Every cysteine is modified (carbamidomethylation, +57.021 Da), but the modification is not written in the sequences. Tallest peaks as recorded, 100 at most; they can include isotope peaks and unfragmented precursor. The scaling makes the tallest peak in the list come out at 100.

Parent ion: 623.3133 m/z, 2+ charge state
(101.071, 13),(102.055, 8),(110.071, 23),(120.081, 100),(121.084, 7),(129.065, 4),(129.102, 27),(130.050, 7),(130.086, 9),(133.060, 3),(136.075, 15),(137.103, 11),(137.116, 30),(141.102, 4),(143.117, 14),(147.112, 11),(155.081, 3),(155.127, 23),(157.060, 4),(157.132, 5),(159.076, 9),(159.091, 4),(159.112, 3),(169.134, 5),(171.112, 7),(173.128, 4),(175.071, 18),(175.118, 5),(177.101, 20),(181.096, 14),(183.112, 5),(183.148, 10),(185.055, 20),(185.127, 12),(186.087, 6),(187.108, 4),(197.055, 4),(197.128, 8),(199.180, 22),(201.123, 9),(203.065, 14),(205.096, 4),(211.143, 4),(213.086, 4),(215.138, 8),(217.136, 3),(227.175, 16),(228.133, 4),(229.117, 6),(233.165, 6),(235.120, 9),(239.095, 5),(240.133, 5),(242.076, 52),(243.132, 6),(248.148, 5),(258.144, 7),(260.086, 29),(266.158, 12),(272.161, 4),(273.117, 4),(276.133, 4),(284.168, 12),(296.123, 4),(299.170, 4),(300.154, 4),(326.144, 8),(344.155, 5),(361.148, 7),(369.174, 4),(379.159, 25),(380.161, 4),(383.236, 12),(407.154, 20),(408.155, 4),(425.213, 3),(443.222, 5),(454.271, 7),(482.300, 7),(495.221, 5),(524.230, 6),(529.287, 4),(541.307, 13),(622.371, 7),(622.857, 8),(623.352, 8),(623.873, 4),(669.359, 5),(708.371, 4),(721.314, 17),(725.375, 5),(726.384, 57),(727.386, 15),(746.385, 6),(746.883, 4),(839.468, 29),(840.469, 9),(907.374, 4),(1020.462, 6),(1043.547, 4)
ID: DSGFIGQSAVEK[Label:13C(6)15N(2)]
P(correct): 99%
Elemental formula: C47[13C]6H84N12[15N]2O20
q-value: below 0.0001
From protein: SMC5-SMC6 complex localization factor protein 2 (SLF2, Q8IX21)
Organism: Homo sapiens
Neutral mass: 1244.612 Da
Matched peaks:
m/z 101.071: imm Q
m/z 102.055: imm E
m/z 120.081: imm F
m/z 121.084: imm F M+1
m/z 137.116: y1-H2O
m/z 143.117: internal IG-CO
m/z 155.127: y1
m/z 159.076: internal SA
m/z 171.112: internal IG
m/z 175.071: a2
m/z 177.101: internal GF-CO
m/z 185.055: b2-H2O
m/z 186.087: internal GQ
m/z 201.123: internal VE-CO
m/z 203.065: b2
m/z 205.096: internal GF
m/z 229.117: internal VE
m/z 240.133: internal SAV-H2O
m/z 242.076: b3-H2O
m/z 258.144: internal SAV
m/z 260.086: b3
m/z 266.158: y2-H2O
m/z 273.117: internal GQS
m/z 284.168: y2
m/z 299.170: internal IGQ
m/z 300.154: internal AVE
m/z 344.155: internal GQSA
m/z 379.159: a4
m/z 380.161: a4 M+1
m/z 383.236: y3
m/z 407.154: b4
m/z 408.155: b4 M+1
m/z 454.271: y4
m/z 541.307: y5
m/z 669.359: y6
m/z 708.371: y7-H2O
m/z 726.384: y7
m/z 727.386: y7 M+1
m/z 839.468: y8
m/z 840.469: y8 M+1
m/z 1043.547: y10

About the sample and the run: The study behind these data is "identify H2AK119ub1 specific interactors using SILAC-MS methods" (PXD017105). The specimen is from Homo sapiens. Sample conditions: strain: HEK293T; material: nuclear extract pull-down; extract: mononucleosome pull-down, in-gel digest; bait: H2AK119ub1 mononucleosome and unmodified H2A mononucleosome mixed. Protease: trypsin. Fragmentation by HCD; spectra measured on Q Exactive.